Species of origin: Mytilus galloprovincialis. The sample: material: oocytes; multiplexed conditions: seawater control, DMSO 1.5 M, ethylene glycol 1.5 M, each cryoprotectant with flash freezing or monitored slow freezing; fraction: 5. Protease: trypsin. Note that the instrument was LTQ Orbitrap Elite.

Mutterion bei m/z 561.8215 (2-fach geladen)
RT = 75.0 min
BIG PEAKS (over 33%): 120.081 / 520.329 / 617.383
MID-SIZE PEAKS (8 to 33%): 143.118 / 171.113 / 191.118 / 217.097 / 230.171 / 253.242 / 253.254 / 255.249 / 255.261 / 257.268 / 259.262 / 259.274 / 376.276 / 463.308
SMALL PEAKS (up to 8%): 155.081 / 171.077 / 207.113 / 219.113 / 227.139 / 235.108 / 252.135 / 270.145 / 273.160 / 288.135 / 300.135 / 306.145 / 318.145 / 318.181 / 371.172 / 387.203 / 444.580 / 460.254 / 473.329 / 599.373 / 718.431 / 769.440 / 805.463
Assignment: VAFSTPGSK[TMT6plex]
Conf.: confident, 99%
Modified residues: a TMT 6/10/11-plex tag on K9; Precursor mass error: +0.1 ppm; Matched intensity: 65%; Bonds covered: 7 of 8; Precursor neutral mass: 1121.628 Da; Order not shown by the fragments: V1-A2
Peak identities: 120.081 F immonium; 143.118 a2+; 155.081 internal-PG; 171.113 b2+; 191.118 internal-AF-CO; 207.113 internal-FS-CO; 217.097 internal-FS-H2O; 219.113 internal-AF; 230.171 cleaved tag; 235.108 internal-FS; 288.135 internal-AFS-H2O; 306.145 internal-AFS; 318.181 b3+; 376.276 y1+; 387.203 b4-H2O+; 463.308 y2+; 520.329 y3+; 599.373 y4-H2O+; 617.383 y4+; 718.431 y5+; 805.463 y6+